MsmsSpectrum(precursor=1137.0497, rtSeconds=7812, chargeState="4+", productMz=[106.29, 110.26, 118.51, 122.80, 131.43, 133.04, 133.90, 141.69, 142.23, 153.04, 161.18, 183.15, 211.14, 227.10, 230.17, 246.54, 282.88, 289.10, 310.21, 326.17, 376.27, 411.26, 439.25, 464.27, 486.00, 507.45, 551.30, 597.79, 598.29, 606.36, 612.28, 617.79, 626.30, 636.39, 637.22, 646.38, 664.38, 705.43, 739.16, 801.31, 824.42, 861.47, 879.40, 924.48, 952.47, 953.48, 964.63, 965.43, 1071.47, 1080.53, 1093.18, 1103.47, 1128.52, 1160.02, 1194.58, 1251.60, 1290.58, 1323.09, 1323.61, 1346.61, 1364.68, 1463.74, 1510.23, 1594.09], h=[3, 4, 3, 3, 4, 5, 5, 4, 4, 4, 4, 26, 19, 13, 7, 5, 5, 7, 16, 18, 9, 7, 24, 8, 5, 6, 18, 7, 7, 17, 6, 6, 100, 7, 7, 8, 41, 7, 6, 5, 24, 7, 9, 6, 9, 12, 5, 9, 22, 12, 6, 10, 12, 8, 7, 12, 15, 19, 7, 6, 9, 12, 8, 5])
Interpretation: [TMT6plex]-YASIC[Carbamidomethyl]QQNGLVPIVEPEVLPDGDHDM[Oxidation]EHC[Carbamidomethyl]QYVTEK[TMT6plex] (prob. 90%)
Elemental formula: C191[13C]8H308N48[15N]2O65S3
Precursor error: -0.2 ppm
Explained intensity: 45%
Organism: Felis catus
Neutral mass: 4544.170 Da
Order not shown by the fragments: Y1-A2, P12-V18, P20-Y31, T33-E34
Peak annotations: 376.27: y1, 606.36: y3, 705.43: y4, 1103.47: y16++, 1160.02: y17++, 464.27: b2, 551.30: b3, 664.38: b4, 824.42: b5, 952.47: b6, 1080.53: b7, 1194.58: b8, 1251.60: b9, 1364.68: b10, 1463.74: b11, 1071.47: y16-CH4SO++, 646.38: b4-H2O, 636.39: a4, 924.48: a6, 310.21: int LVP, 326.17: int VEP, 439.25: int PIVE, 637.22: int PDGDHD, 133.04: immonium C(cam), 230.17: tag ion

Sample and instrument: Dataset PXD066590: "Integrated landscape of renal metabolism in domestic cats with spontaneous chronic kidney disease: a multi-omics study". Sample origin: Felis catus. The sample: material: kidney cortex. Digest: trypsin. Instrument | Orbitrap Fusion Lumos.